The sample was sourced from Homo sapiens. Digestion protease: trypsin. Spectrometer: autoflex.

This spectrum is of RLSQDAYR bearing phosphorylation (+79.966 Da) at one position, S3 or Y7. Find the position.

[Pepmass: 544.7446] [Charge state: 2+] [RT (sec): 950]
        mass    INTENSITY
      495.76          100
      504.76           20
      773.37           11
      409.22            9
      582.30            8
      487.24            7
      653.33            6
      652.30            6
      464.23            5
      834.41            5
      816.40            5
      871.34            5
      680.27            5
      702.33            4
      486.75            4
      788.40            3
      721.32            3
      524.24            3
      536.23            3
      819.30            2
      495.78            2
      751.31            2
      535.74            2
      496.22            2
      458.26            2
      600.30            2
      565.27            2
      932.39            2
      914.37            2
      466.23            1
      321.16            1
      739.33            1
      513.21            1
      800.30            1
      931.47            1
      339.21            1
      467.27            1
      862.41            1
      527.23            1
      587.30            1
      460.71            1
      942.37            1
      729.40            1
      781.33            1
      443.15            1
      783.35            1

There is a fit between y3 at 409.22, y5 at 652.30 and b5 at 680.27 and S3, and none between y3 at 409.22, y5 at 652.30 and b5 at 680.27 and Y7. Position of the modification: S3. Written out: RLS(ph)QDAYR.

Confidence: 99%
Marked peaks:
* 495.76 = precursor-98^2
* 409.22 = y3
* 582.30 = b5-98
* 653.33 = b6-98
* 652.30 = y5
* 834.41 = y7-98
* 816.40 = b7-98
* 680.27 = b5
* 721.32 = y6-98
* 524.24 = y4
* 536.23 = precursor-17^2
* 819.30 = y6
* 751.31 = b6
* 535.74 = precursor-18^2
* 932.39 = y7
* 914.37 = b7
* 321.16 = y2-17
* 339.21 = b3-98
* 467.27 = b4-98